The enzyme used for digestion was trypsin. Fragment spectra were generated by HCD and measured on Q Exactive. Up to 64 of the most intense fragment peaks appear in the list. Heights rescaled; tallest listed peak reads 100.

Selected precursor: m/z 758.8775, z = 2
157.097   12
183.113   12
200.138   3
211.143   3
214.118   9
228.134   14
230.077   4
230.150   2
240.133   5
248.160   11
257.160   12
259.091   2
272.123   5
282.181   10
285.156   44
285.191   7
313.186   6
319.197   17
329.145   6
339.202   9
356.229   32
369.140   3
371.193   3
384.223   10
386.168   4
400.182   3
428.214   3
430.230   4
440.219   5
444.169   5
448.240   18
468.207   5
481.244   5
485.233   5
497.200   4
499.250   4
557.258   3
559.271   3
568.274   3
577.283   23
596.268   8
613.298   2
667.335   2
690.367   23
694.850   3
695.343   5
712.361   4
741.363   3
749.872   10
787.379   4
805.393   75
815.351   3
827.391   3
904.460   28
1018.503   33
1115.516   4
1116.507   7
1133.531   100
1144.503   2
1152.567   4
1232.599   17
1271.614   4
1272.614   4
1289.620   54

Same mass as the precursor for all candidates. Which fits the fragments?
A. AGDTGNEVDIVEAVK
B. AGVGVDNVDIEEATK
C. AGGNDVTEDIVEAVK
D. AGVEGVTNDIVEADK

Final answer: B, AGVGVDNVDIEEATK. Matching the b and y ions to the spectrum gives 1 for A, 19 for B, 1 for C and 3 for D.

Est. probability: 0.99
Explained peaks:
y2 +TK	248.160
y3 +A	319.197
y4 +E	448.240
y5 +E	577.283
y6 +I	690.367
y7 +D	805.393
y8 +V	904.460
y9 +N	1018.503
y10 +D	1133.531
y11 +V	1232.599
y12 +G	1289.620
y13++ +V	694.850
b3 +AGV	228.134
b4 +G	285.156
b5 +V	384.223
b6 +D	499.250
b7 +N	613.298
b8 +V	712.361
b9 +D	827.391
y2-H2O	230.150
y4-H2O	430.230
y5-H2O	559.271
y7-H2O	787.379
y10-H2O	1115.516
y10-NH3	1116.507
y12-H2O	1271.614
b6-H2O	481.244
b7-NH3	596.268
a3	200.138
a4	257.160
a5	356.229
prec-H2O++	749.872
GV internal	157.097
NV internal	214.118
DN internal	230.077
EE internal	259.091
GVD internal	272.123
GVGV internal	313.186
VDN internal	329.145
VGVD internal	371.193
GVDN internal	386.168
VDNV internal	428.214
DNVD internal	444.169
y12-H2O M+1	1272.614